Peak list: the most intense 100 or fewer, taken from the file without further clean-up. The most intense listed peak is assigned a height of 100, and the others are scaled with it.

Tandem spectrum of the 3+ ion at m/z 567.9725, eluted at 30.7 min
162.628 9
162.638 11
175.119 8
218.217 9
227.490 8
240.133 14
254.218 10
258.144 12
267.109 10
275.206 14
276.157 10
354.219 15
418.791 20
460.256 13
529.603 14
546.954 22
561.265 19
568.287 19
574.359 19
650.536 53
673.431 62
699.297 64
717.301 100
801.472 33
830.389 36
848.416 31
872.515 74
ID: KEADDGTLAQVELGKK
Assignment confidence: 90%
PTMs: none | Elemental formula: C72H124N20O27 | Calculated mass: 1700.8945 Da | Precursor error: +0.7 ppm | Explained intensity: 60% | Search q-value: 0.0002 | Observed mass: 1700.896 Da | Residues whose order the peaks leave open: K1-E2, A3-T7, E12-G14
What each peak is:
275.206	y2
574.359	y5
673.431	y6
801.472	y7
872.515	y8
258.144	b2
717.301	b7
830.389	b8
240.133	b2-H2O
699.297	b7-H2O

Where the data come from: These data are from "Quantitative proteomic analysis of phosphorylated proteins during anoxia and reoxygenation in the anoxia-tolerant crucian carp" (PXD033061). Biological source: Carassius carassius. Recorded for this sample: material: brain; extract: phosphopeptides (TiO2 enrichment). The digesting enzyme was trypsin. Spectra were acquired on Q Exactive.